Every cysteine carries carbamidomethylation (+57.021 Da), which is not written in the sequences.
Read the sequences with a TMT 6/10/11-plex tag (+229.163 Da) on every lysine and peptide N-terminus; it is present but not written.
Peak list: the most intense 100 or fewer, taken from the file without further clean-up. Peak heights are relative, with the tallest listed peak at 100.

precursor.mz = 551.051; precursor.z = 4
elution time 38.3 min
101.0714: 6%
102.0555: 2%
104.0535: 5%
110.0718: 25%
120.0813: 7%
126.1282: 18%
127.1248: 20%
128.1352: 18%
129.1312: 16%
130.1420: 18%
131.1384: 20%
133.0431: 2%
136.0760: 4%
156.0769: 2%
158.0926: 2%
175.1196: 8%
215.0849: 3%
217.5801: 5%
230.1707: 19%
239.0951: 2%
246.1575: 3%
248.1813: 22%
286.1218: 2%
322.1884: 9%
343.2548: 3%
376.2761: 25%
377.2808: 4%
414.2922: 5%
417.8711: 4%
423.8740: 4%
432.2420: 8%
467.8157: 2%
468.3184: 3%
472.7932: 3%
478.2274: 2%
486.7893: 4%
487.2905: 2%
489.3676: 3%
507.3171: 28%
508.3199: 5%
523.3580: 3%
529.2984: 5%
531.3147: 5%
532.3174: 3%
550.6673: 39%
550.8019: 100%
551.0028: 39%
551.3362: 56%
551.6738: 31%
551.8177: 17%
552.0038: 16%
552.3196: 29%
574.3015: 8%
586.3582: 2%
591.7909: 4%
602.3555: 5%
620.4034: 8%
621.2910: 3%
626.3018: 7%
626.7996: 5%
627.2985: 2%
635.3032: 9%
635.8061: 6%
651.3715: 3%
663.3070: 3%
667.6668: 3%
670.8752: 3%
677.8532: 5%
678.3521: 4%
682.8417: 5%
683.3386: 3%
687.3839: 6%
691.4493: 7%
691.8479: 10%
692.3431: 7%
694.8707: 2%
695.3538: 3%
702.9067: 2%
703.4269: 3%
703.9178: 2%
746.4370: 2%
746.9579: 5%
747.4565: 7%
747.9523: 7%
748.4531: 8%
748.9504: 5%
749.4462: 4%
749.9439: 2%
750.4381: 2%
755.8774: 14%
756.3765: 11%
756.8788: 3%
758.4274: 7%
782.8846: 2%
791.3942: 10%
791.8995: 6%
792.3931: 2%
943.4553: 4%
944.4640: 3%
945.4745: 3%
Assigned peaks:
y2	507.3171
Imm-H	110.0718
y1	376.2761
tag reporter	127.1248
tag reporter	131.1384
intact tag	230.1707
tag reporter	128.1352
tag reporter	130.1420
tag reporter	126.1282
tag reporter	129.1312
b11^2	755.8774
b11^2 isotope	756.3765
b10^2	691.8479
b12^2	791.3942
b9^2	635.3032
y3	620.4034
b10^2 isotope	692.3431
b9-H2O^2	626.3018
Imm-Q	101.0714
b9^2 isotope	635.8061
b12^2 isotope	791.8995
Imm-M	104.0535
y2 isotope	508.3199
b9-H2O^2 isotope	626.7996
b10-H2O^2	682.8417
b9^3	423.8740
b8^2	591.7909
y1 isotope	377.2808
b11^2 2nd isotope	756.8788
b10-H2O^2 isotope	683.3386
b12-NH3^2	782.8846
b6^2	478.2274
b9-H2O^2 2nd isotope	627.2985
Sequence: SDDRDHLNSLQALMK
Confidence: high, 99%
Other candidates: none in contention
Modified residues: only the fixed ones
Calculated mass: 2200.1676 Da
Backbone bonds with an ion: 8 of 14
Species: Rattus norvegicus
Measured neutral mass: 2200.175 Da

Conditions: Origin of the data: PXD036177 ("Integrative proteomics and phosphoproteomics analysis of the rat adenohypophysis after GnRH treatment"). Organism(s): Rattus norvegicus. Sample details: material: adenohypophysis; multiplexed conditions: negative control and GnRH (gonadorelin) treated. The protease used was trypsin. Acquired on Q Exactive HF with HCD.